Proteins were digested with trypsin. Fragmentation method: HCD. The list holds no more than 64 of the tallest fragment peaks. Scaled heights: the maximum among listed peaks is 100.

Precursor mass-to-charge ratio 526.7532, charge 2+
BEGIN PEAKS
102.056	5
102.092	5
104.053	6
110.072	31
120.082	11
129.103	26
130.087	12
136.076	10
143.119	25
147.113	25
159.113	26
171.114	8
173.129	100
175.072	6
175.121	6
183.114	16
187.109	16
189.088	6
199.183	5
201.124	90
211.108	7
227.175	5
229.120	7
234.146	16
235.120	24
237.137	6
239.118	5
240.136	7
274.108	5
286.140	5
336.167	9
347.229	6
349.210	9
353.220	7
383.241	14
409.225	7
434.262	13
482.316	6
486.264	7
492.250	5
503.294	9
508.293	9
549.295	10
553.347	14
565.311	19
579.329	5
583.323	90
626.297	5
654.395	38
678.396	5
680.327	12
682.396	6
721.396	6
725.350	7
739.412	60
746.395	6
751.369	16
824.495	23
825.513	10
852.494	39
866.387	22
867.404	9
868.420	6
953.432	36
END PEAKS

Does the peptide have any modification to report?
No, none to report.

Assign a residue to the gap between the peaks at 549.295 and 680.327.
The peaks are 131.032 apart, matching methionine (M) with residue mass 131.040.

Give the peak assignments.
147.113 [y1+], 234.146 [y2+], 347.229 [y3+], 434.262 [y4+], 549.295 [y5+], 680.327 [y6+], 751.369 [y7+], 866.387 [y8+], 953.432 [y9+], 187.109 [b2+], 129.103 [y1-H2O+], 130.087 [y1-NH3+], 159.113 [a2+], 104.053 [immonium M]

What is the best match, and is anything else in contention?
VSDAMDSLSK
P(correct): 99%

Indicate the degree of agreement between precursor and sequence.
Using the theoretical m/z of 526.7501, one obtains an error of +6.0 ppm.

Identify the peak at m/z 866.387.
m/z 866.387, ion y8+, the last 8 residues (DAMDSLSK), charge 1+.

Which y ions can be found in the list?
y1, y2, y3, y4, y5, y6, y7, y8 and y9.

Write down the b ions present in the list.
b2.